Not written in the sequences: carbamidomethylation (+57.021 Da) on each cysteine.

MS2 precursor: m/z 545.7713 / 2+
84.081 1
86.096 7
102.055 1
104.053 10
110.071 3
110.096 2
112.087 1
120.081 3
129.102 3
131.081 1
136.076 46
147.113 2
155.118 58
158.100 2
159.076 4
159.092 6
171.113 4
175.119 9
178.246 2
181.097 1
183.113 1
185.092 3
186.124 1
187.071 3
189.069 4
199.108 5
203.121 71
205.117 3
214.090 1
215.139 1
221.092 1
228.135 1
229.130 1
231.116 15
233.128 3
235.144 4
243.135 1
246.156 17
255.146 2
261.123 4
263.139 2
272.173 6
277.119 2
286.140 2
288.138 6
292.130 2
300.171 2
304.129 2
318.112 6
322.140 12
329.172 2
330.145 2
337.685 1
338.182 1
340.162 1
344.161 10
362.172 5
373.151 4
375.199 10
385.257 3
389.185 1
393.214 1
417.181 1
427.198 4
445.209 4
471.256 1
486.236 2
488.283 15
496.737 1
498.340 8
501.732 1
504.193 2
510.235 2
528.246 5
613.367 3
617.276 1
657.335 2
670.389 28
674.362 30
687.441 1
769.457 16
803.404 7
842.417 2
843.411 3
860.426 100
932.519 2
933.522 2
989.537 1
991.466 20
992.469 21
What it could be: {"VMGEWLEAR": 0.99}
Monoisotopic mass: 1089.5277 Da
Intensity explained: 56%
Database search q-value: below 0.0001
Observed mass: 1089.528 Da
Residues the ladder does not order: none
Peak assignments: 86.096 immonium L/I, 102.055 immonium E, 104.053 immonium M, 112.087 immonium R-NH3, 159.092 immonium W, 175.119 y1, 187.071 int(GE), 189.069 int(MG), 203.121 a2, 215.139 int(LE-CO), 229.130 y2-NH3, 231.116 b2, 243.135 int(LE), 246.156 y2, 288.138 b3, 300.171 int(WL), 318.112 int(MGE), 329.172 y5-NH3++, 337.685 y5++, 373.151 int(GEW), 375.199 y3, 389.185 a4, 417.181 b4, 471.256 y4-NH3, 486.236 int(GEWL), 488.283 y4, 504.193 int(MGEW), 657.335 y5-NH3, 674.362 y5, 803.404 y6, 842.417 y7-H2O, 860.426 y7, 991.466 y8, 992.469 y8 isotope
Further peaks fit a co-eluting peptide: TGYVGDIIPR, charge 2, m/z 545.80; its peaks: 159.076 b2, 272.173 y2, 322.140 b3, 385.257 y3, 498.340 y4, 613.367 y5, 670.389 y6, 769.457 y7, 932.519 y8, 989.537 y9

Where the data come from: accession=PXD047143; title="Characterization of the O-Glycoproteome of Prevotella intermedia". The specimen is from Prevotella intermedia ATCC 25611 = DSM 20706. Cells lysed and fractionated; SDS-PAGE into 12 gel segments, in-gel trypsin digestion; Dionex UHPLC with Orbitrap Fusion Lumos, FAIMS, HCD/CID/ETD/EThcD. Digested with trypsin. MS instrument: Orbitrap Fusion Lumos.